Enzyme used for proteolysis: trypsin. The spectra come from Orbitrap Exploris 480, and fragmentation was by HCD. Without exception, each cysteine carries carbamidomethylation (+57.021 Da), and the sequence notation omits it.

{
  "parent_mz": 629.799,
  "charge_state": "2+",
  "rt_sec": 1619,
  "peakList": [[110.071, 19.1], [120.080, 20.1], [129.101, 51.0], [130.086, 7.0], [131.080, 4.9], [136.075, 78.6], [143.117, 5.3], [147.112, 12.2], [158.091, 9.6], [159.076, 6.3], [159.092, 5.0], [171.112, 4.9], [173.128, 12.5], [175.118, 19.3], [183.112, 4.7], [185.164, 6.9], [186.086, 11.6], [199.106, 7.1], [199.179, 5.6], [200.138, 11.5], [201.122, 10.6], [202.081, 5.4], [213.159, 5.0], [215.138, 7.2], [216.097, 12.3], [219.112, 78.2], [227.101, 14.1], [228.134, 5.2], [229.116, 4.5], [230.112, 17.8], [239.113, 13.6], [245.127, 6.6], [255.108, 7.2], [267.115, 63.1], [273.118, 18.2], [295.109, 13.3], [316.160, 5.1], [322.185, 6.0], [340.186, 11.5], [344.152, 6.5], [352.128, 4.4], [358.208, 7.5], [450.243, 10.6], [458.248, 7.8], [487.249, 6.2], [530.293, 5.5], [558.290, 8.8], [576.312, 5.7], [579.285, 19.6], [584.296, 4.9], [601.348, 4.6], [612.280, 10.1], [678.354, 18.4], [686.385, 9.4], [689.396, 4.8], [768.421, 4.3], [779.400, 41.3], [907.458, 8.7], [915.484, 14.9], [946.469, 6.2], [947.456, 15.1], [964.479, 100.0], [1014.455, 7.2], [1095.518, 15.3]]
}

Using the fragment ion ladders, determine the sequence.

At charge 2+, a precursor m/z of 629.799 gives a neutral mass of 1257.583 Da.

y ladder, starting at 19.018 for water plus a proton, read from the C-terminus:
y1 175.118: +156.100 = R
y2 322.185: +147.067 = F
y3 450.243: +128.058 = Q
y4 579.285: +129.042 = E
y5 678.354: +99.069 = V
y6 779.400: +101.046 = T
y7 907.458: +128.058 = Q
y8 964.479: +57.021 = G
y9 1095.518: +131.039 = M
Remaining mass between the last y ion and MH+: 163.07 = Y

b ladder (N-terminus first), start = proton (1.007):
b2 295.109: +294.102 = possibly F + M(+15.99), or M + Y
b3 352.128: +57.019 = G

Peptide: YMGQTVEQFR | calculated mass: 1257.581 Da.

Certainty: 99%
Assigned peaks:
| m/z | ion |
|---|---|
| 175.12 | y1 |
| 322.19 | y2 |
| 450.24 | y3 |
| 579.29 | y4 |
| 678.35 | y5 |
| 779.40 | y6 |
| 907.46 | y7 |
| 964.48 | y8 |
| 1095.52 | y9 |
| 295.11 | b2 |
| 352.13 | b3 |
| 158.09 | y1-NH3 |
| 946.47 | y8-H2O |
| 947.46 | y8-NH3 |
| 267.12 | a2 |
| 173.13 | TV-CO internal |
| 183.11 | TV-H2O internal |
| 186.09 | GQ internal |
| 201.12 | TV internal |
| 229.12 | VE internal |
| 230.11 | QT internal |
| 120.08 | F immonium |
| 136.08 | Y immonium |